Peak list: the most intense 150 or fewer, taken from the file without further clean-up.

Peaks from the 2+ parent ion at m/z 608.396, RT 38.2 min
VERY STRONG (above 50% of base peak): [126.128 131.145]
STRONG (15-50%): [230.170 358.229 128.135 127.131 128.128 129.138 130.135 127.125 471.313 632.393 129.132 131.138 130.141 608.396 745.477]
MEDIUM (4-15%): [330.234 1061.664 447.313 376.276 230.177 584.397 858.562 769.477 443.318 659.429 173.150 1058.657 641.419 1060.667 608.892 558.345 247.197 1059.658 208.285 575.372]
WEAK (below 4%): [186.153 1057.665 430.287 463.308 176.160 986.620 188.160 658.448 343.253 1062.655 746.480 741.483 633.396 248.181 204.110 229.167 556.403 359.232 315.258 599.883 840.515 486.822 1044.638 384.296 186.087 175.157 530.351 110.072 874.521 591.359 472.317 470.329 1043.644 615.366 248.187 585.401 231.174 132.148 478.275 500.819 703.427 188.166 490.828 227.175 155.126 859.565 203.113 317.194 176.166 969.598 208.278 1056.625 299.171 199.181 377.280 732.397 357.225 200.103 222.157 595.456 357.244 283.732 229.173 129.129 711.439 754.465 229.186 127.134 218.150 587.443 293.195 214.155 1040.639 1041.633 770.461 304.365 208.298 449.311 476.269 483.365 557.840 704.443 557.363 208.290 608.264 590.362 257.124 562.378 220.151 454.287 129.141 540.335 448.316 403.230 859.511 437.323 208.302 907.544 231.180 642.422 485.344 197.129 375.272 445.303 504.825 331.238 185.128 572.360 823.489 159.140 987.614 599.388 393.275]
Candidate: [TMT6plex]-QIIGQAK[TMT6plex], high
Modified residues: a TMT 6/10/11-plex tag on the N-terminus and a TMT 6/10/11-plex tag on K7 | Elemental formula: C49[13C]8H100N12[15N]2O14 | Intensity explained: 82% | Cleavages seen: 6 of 6 | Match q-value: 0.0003 | Source protein: Cytochrome c oxidase subunit NDUFA4 (NDUFA4, O00483) | Taxon: Homo sapiens
Peak identities:
| m/z | ion |
|---|---|
| 126.128 | reporter |
| 131.145 | reporter |
| 230.170 | tag ion |
| 358.229 | b1 |
| 128.135 | reporter |
| 127.131 | reporter |
| 128.128 | reporter |
| 129.138 | reporter |
| 130.135 | reporter |
| 127.125 | reporter |
| 471.313 | b2 |
| 632.393 | y4 |
| 129.132 | reporter |
| 131.138 | reporter |
| 130.141 | reporter |
| 608.396 | precursor^2+ |
| 745.477 | y5 |
| 330.234 | a1 |
| 447.313 | y2 |
| 376.276 | y1 |
| 584.397 | b3 |
| 858.562 | y6 |
| 769.477 | b5 |
| 443.318 | a2 |
| 641.419 | b4 |
| 608.892 | precursor^2+ iso1 |
| 558.345 | y3-NH3 |
| 575.372 | y3 |
| 430.287 | y2-NH3 |
| 746.480 | y5 iso1 |
| 741.483 | a5 |
| 633.396 | y4 iso1 |
| 556.403 | a3 |
| 359.232 | b1 iso1 |
| 599.883 | precursor-NH3^2+ |
| 840.515 | b6 |
| 186.087 | internal GQ |
| 472.317 | b2 iso1 |
| 615.366 | y4-NH3 |
| 585.401 | b3 iso1 |
| 231.174 | tag ion iso1 |
| 132.148 | reporter iso1 |
| 227.175 | internal II |
| 859.565 | y6 iso1 |
| 299.171 | internal IGQ |
| 199.181 | internal II-CO |
| 377.280 | y1 iso1 |
| 200.103 | internal QA |
| 129.129 | reporter |
| 127.134 | reporter |
| 557.363 | y3-H2O |
| 257.124 | internal GQA |
| 454.287 | b2-NH3 |
| 129.141 | reporter |
| 448.316 | y2 iso1 |
| 642.422 | b4 iso1 |
| 331.238 | a1 iso1 |
| 823.489 | b6-NH3 |
| 599.388 | precursor-H2O^2+ |

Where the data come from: In terms of species, the sample is from Homo sapiens. Sample details: run type: fraction series; material: cells; fraction: 6. Digested with trypsin. The peptide ions were fragmented by HCD; the mass spectrometer was Q Exactive HF.